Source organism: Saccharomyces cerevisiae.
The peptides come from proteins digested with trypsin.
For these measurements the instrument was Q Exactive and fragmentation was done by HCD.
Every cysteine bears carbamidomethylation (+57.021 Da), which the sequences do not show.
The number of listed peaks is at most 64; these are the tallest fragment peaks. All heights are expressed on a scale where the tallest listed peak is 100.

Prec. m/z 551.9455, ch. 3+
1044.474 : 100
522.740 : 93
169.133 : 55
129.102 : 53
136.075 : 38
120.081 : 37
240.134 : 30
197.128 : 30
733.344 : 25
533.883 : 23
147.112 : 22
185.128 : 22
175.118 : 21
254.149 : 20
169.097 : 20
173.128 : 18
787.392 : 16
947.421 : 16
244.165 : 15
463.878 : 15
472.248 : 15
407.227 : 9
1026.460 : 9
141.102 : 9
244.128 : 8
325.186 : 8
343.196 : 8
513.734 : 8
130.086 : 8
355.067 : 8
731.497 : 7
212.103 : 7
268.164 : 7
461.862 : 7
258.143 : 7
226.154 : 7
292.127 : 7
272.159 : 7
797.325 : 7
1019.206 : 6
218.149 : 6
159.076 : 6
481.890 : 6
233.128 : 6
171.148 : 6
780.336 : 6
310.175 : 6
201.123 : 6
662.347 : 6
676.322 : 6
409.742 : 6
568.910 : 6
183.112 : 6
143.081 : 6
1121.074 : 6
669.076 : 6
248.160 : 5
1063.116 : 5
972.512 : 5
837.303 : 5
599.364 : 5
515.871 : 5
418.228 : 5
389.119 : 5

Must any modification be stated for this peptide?
No modifications to list.

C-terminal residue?
K, that is, lysine.

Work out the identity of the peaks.
y1-18: 129.102
y1-17: 130.086
y1: 147.112
b2: 159.076
internal AAP: 240.134
a3: 244.165
y2: 248.160
b3-18: 254.149
internal APV: 268.164
b3: 272.159
b4-18: 325.186
b4: 343.196
y4: 472.248
y9-18^2: 513.734
y9^2: 522.740
y7: 787.392
y8: 947.421
y9-18: 1026.460
y9: 1044.474

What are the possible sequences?
1) ASIAAPVPCSDLHSTK, 99%